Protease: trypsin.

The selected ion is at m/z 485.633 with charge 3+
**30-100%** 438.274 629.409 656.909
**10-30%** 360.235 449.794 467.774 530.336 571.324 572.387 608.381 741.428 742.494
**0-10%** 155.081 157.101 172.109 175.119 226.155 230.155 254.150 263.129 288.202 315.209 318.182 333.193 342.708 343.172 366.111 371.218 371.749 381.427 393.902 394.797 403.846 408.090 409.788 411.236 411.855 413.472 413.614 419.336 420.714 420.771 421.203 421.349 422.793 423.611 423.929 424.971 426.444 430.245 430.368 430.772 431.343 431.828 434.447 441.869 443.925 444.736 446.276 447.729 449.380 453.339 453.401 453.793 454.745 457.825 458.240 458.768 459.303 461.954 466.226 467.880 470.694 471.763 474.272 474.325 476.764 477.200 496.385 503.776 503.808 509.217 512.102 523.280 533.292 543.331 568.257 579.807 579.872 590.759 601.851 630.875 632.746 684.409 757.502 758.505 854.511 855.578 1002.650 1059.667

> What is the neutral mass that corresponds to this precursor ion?
Result 1453.877 Da; calc: (m/z − 1.00728) × 3.

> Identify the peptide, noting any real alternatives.
AAPGVGFLLGLVGKR
Probability correct: 99%

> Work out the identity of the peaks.
y3-NH3++ at 172.109, y1 at 175.119, y4++ at 230.155, internal PGV at 254.150, y6++ at 315.209, internal GFL at 318.182, y3 at 360.235, y7++ at 371.749, y13+++ at 438.274, internal PGVGF at 458.240, y4 at 459.303, y14+++ at 461.954, y10++ at 530.336, internal PGVGFL at 571.324, y5 at 572.387, y11++ at 579.872, y12++ at 608.381, y6 at 629.409, y13++ at 656.909, y7 at 742.494, y8 at 855.578, y9 at 1002.650, y10 at 1059.667